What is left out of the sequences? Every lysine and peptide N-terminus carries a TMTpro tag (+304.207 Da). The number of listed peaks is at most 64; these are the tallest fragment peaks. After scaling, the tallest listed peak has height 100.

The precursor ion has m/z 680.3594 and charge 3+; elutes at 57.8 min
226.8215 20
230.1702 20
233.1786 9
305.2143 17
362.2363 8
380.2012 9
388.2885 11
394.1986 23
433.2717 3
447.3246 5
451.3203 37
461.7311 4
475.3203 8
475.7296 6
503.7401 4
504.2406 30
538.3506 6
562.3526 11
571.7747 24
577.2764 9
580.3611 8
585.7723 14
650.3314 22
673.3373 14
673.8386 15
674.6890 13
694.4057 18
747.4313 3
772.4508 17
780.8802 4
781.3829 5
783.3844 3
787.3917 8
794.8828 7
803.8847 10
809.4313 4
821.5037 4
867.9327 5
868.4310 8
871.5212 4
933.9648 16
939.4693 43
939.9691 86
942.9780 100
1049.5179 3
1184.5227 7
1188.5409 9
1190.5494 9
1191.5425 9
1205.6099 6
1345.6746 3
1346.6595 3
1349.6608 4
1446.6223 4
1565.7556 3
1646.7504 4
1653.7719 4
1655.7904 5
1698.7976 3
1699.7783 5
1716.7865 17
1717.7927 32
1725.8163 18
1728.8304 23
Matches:
1. GLSQGSGVAFDNEK, carrying a sodium ion in place of a proton (+21.982 Da) at an undetermined site (40%)
2. another sequence or form (60%)
Measured neutral mass: 2038.056 Da
Identified fragments:
305.2143: whole tag
362.2363: b1
447.3246: a2
451.3203: y1
475.3203: b2
562.3526: b3
580.3611: y2
674.6890: parent-NH3+++
694.4057: y3
747.4313: b5
1049.5179: y6
1205.6099: y8
1345.6746: b11
1349.6608: y10

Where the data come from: Enzyme used for proteolysis: trypsin. The data come from Orbitrap Fusion Lumos.